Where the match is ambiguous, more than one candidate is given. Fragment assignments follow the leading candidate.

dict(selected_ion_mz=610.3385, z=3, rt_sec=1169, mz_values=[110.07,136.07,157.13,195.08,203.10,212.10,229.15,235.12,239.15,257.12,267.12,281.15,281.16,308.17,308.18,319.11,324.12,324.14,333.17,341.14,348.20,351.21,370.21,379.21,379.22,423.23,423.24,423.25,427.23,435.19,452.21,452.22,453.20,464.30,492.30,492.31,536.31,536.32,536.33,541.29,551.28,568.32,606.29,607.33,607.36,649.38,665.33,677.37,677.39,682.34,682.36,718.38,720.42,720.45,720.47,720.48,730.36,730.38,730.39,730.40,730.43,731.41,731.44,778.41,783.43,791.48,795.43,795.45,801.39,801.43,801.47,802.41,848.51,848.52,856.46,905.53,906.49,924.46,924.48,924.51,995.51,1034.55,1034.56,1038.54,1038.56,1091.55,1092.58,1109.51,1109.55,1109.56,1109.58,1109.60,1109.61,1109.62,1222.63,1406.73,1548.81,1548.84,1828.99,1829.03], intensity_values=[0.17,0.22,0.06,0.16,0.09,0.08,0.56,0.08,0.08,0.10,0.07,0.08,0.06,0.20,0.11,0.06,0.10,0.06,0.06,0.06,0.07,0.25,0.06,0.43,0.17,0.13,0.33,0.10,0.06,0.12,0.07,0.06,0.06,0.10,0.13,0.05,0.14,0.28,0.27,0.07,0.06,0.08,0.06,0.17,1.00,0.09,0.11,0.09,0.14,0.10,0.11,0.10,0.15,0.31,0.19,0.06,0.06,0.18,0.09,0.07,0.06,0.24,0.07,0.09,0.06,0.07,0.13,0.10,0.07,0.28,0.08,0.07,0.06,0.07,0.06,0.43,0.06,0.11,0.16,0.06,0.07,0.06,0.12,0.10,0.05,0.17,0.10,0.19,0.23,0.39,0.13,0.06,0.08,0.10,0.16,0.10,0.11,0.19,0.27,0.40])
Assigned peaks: 229.15 is y2 +PL | 423.24 is y4 +GH | 536.32 is y5 +L | 607.36 is y6 +A | 720.45 is y7 +I | 791.48 is y8 +A | 848.51 is y9 +G | 905.53 is y10 +G | 1034.56 is y11 +E | 212.10 is b2 +NP | 341.14 is b3 +E | 568.32 is b5 +KV | 682.34 is b6 +N | 795.43 is b7 +I | 924.48 is b8 +E | 1038.54 is b10 +GG | 1109.56 is b11 +A | 1222.63 is b12 +I | 324.12 is b3-NH3 | 452.21 is b4-NH3 | 551.28 is b5-NH3 | 665.33 is b6-NH3 | 778.41 is b7-NH3 | 1091.55 is b11-H2O | 1828.99 is prec | 308.17 is internal LGH | 379.21 is internal ALGH | 110.07 is Imm-H
ID: NPEKVNIEGGAIALGHPL
Posterior probability: 99%
Modifications: none | Molecular formula: C81H133N23O25 | Calculated mass: 1827.9843 Da | Precursor error: +5.1 ppm | Explained intensity: 43% | Cleavages seen: 13 of 17 | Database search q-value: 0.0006 | Protein: Acetyl-CoA acetyltransferase, cytosolic (ACAT2, Q9BWD1) | Observed mass: 1827.994 Da

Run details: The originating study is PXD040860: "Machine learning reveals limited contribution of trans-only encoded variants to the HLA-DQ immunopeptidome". Species sampled: Homo sapiens. Sample details: run type: fraction series; strain: IHW09090; material: HLA-homozygous B lymphoblastoid cells; medium: RPMI with 15% fetal bovine serum and sodium pyruvate; extract: HLA-DQ-bound peptides (SPVL3 antibody affinity eluate); fraction: RP-HPLC fraction 22. Proteolytic digestion was not part of the sample preparation. Note that the instrument was TripleTOF 5600.